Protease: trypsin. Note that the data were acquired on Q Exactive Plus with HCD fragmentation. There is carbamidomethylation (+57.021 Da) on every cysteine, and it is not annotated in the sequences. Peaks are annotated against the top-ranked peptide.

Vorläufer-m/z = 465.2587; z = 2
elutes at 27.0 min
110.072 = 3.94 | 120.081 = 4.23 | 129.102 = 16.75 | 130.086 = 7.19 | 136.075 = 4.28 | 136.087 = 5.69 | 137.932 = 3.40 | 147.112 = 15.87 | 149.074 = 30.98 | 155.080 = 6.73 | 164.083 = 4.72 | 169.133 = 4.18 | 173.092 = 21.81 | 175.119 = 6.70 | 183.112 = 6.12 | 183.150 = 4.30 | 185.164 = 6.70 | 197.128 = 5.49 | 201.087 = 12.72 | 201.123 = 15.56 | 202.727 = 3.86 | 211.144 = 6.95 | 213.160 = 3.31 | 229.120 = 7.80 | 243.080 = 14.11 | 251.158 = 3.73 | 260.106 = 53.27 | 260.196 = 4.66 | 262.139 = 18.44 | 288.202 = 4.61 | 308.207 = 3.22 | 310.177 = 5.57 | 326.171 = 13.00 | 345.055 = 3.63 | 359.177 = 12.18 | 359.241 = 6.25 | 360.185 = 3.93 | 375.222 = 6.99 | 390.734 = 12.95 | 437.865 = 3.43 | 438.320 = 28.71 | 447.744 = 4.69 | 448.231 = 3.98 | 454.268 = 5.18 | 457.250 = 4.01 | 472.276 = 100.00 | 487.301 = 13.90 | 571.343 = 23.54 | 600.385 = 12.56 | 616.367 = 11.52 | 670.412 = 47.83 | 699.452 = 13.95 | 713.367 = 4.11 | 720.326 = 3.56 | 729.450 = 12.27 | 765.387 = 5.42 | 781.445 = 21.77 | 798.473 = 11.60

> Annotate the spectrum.
y1 (147.112), y2 (262.139), y3 (375.222), y4 (472.276), y5 (571.343), y6 (670.412), y7 (798.473), b2 (260.106), b3 (359.177), y1-H2O (129.102), y1-NH3 (130.086), y4-H2O (454.268), y7-NH3 (781.445), y7-H2O 2+ (390.734), b2-NH3 (243.080), b7-H2O (765.387), internal-VP-CO (169.133), internal-PL-CO (183.150), internal-VP (197.128), internal-LD-CO (201.123), internal-PL (211.144), internal-LD (229.120), internal-PLD (326.171)

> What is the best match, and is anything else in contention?
MQVVPLDK
How sure: 99%

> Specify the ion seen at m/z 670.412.
Peak at m/z 670.412, assigned y6: the last 6 residues (VVPLDK), charge 1+.